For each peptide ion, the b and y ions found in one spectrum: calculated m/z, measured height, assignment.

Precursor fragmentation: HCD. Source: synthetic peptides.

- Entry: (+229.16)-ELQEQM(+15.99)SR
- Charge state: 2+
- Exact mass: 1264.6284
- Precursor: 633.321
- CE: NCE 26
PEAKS
175.119: 68.0 y1; 262.151: 23.0 y2; 359.213: 100.0 b1; 472.297: 44.0 b2; 537.245: 93.0 y4;
600.355: 58.0 b3; 729.398: 96.0 b4; 857.457: 44.0 b5; 907.430: 59.0 y7; 1004.492: 42.0 b6;
1091.524: 55.0 b7

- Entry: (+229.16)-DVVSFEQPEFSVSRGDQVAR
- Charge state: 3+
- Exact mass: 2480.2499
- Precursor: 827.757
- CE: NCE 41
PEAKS
175.119: 92.0 y1; 246.156: 8.0 y2; 345.197: 100.0 b1; 401.220: 6.0 y7^2; 444.266: 47.0 b2;
473.283: 73.0 y4; 543.334: 43.0 b3; 611.320: 8.0 y11^2; 630.366: 47.0 b4; 645.331: 22.0 y6;
724.368: 5.0 y13^2; 777.434: 27.0 b5; 788.397: 10.0 y14^2; 906.477: 36.0 b6; 1004.994: 20.0 b16^2;
1019.503: 11.0 y18^2; 1034.536: 31.0 b7; 1069.037: 26.0 y19^2

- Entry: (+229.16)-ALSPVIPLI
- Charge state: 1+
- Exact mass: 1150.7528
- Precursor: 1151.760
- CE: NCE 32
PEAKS
245.186: 2.0 y2; 301.207: 17.0 b1; 342.239: 16.0 y3; 414.291: 30.0 b2; 455.323: 5.0 y4;
501.323: 57.0 b3; 598.376: 4.0 b4; 651.444: 2.0 y6; 697.445: 100.0 b5; 810.529: 72.0 b6;
907.581: 2.0 b7; 1020.665: 3.0 b8

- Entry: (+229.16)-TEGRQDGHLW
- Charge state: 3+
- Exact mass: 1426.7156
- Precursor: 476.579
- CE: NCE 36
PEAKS
205.097: 22.0 y1; 318.181: 7.0 y2; 331.218: 4.0 b1; 337.195: 4.0 b4^2; 401.224: 2.0 b5^2;
458.738: 66.0 b6^2; 460.260: 11.0 b2; 487.249: 80.0 b7^2; 512.262: 2.0 y4; 517.282: 3.0 b3;
555.778: 100.0 b8^2; 612.320: 5.0 b9^2; 673.383: 2.0 b4; 911.448: 1.0 y7; 916.469: 3.0 b6;
973.490: 11.0 b7; 1110.549: 2.0 b8

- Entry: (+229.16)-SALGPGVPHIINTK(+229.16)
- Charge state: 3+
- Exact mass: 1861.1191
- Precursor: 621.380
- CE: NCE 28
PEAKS
376.276: 23.0 y1; 388.239: 3.0 b2; 477.323: 15.0 y2; 477.800: 9.0 y6^2; 501.323: 8.0 b3;
523.303: 100.0 b9^2; 526.327: 96.0 y7^2; 558.345: 11.0 b4; 579.845: 52.0 b10^2; 591.366: 48.0 y3;
652.898: 3.0 y10^2; 693.409: 9.0 b12^2; 704.450: 80.0 y4; 712.419: 26.0 b6; 743.933: 2.0 b13^2;
773.469: 3.0 y13^2; 811.488: 85.0 b7; 817.534: 34.0 y5; 954.593: 7.0 y6; 1051.646: 10.0 y7

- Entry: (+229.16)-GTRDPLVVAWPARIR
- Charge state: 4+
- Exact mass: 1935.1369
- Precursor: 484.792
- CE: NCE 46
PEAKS
175.119: 54.0 y1; 258.174: 1.0 y4^2; 272.674: 36.0 b3^2; 287.192: 10.0 b1; 288.203: 15.0 y2;
306.701: 33.0 y5^2; 330.187: 100.0 b4^2; 378.714: 15.0 b5^2; 388.239: 17.0 b2; 399.740: 13.0 y6^2;
435.259: 69.0 y7^2; 444.304: 3.0 y3; 484.790: 82.0 b7^2; 515.341: 5.0 y4; 534.327: 41.0 y9^2;
544.340: 3.0 b3; 569.843: 11.0 b9^2; 590.869: 3.0 y10^2; 612.394: 35.0 y5; 639.396: 6.0 y11^2;
659.367: 5.0 b4; 798.473: 7.0 y6; 825.484: 2.0 y14^2; 869.510: 14.0 y7; 881.520: 1.0 b14^2;
968.573: 11.0 b7; 1067.641: 2.0 b8; 1138.678: 2.0 b9

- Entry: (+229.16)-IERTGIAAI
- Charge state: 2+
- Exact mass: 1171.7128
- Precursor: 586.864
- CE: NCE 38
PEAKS
132.102: 45.9 y1; 203.139: 51.4 y2; 274.176: 8.1 y3; 343.254: 97.3 b1; 365.226: 13.5 b4^2;
393.737: 21.6 b5^2; 450.279: 32.4 b6^2; 472.297: 48.7 b2; 485.798: 100.0 b7^2; 521.316: 74.3 b8^2;
628.398: 4.1 b3; 701.430: 21.6 y7; 786.467: 6.8 b5; 899.551: 9.5 b6; 970.588: 13.5 b7;
1041.625: 5.4 b8

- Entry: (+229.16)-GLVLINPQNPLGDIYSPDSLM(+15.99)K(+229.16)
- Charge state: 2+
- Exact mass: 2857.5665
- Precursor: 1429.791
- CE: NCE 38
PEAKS
287.192: 12.0 b1; 376.276: 16.0 y1; 400.276: 45.0 b2; 499.344: 87.0 b3; 523.311: 5.0 y2;
612.428: 100.0 b4; 636.395: 2.0 y3; 723.427: 8.0 y4; 725.512: 49.0 b5; 839.555: 50.0 b6;
935.507: 9.0 y6; 1022.539: 5.0 y7; 1064.667: 4.0 b8; 1178.709: 6.0 b9; 1185.602: 3.0 y8;
1298.686: 1.0 y9

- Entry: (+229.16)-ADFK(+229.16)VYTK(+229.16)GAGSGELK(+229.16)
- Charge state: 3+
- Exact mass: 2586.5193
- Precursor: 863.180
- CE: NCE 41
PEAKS
301.207: 31.0 b1; 376.276: 100.0 y1; 416.234: 93.0 b2; 460.784: 10.0 b4^2; 489.360: 41.0 y2;
510.318: 6.0 b5^2; 563.303: 15.0 b3; 591.850: 10.0 b6^2; 618.402: 6.0 y3; 652.901: 10.0 y9^2;
675.424: 18.0 y4; 703.424: 10.0 y10^2; 762.456: 10.0 y5; 784.956: 6.0 y11^2; 819.477: 31.0 y6;
821.003: 11.0 b8^2; 834.490: 9.0 y12^2; 849.513: 10.0 b9^2; 885.032: 7.0 b10^2; 890.514: 11.0 y7;
920.561: 46.0 b4; 947.536: 32.0 y8; 1019.629: 20.0 b5; 1050.091: 16.0 b14^2; 1182.692: 10.0 b6

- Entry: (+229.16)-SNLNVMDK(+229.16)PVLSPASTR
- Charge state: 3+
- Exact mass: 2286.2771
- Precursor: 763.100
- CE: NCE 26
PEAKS
642.896: 100.0 y10^2; 680.887: 40.0 b8^2; 927.526: 20.0 y9; 1003.508: 40.0 b7

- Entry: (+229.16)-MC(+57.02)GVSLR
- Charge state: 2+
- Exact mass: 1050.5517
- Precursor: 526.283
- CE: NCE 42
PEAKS
175.119: 100.0 y1; 288.203: 8.0 y2; 361.211: 22.0 b1; 375.235: 7.0 y3; 474.303: 3.0 y4;
521.241: 17.0 b2; 531.325: 10.0 y5; 578.263: 49.0 b3; 677.331: 29.0 b4; 691.356: 14.0 y6;
764.363: 26.0 b5

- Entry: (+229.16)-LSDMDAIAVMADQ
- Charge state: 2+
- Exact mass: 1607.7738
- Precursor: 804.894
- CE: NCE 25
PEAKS
147.076: 63.8 y1; 262.103: 74.5 y2; 333.140: 36.2 y3; 464.181: 66.0 y4; 563.249: 12.8 y5;
634.286: 10.6 y6; 791.381: 17.0 b5; 862.418: 55.3 b6; 975.502: 61.7 b7; 1046.539: 100.0 b8;
1145.607: 95.7 b9; 1276.648: 44.7 b10; 1347.685: 21.3 b11; 1462.712: 21.3 b12